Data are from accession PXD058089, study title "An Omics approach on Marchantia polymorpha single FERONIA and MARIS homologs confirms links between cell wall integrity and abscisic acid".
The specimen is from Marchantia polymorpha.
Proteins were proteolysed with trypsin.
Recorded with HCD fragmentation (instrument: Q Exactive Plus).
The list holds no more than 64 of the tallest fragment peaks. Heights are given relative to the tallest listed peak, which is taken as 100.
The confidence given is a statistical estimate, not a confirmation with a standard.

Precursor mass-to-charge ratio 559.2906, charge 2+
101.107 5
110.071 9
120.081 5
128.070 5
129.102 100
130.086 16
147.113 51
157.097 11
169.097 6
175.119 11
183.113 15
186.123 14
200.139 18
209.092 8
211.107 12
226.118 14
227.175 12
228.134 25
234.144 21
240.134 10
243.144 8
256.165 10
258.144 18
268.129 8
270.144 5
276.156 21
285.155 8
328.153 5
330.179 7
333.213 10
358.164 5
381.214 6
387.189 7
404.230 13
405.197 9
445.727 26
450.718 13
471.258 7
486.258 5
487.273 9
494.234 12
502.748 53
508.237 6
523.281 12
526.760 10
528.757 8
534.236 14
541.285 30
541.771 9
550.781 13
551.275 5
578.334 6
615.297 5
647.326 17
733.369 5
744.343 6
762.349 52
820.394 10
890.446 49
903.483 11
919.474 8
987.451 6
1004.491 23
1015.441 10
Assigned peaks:
101.107 → immonium K
129.102 → y1-H2O
130.086 → y1-NH3
147.113 → y1
200.139 → a2
211.107 → b2-NH3
228.134 → b2
243.144 → internal-NK
258.144 → y2-H2O
276.156 → y2
387.189 → y3-H2O
405.197 → y3
445.727 → y7++
471.258 → b4
486.258 → internal-KDIE
494.234 → y8-NH3++
502.748 → y8++
534.236 → y4
550.781 → parent-NH3++
647.326 → y5
744.343 → y6-H2O
762.349 → y6
890.446 → y7
987.451 → y8-NH3
1004.491 → y8
Candidate peptides: {"INKDIEEEK": 0.99}
PTMs: none; Mass error: +0.3 ppm; Share of listed intensity explained: 60%; Bonds covered: 8 of 8; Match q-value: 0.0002; Order not fixed by the main ion series: none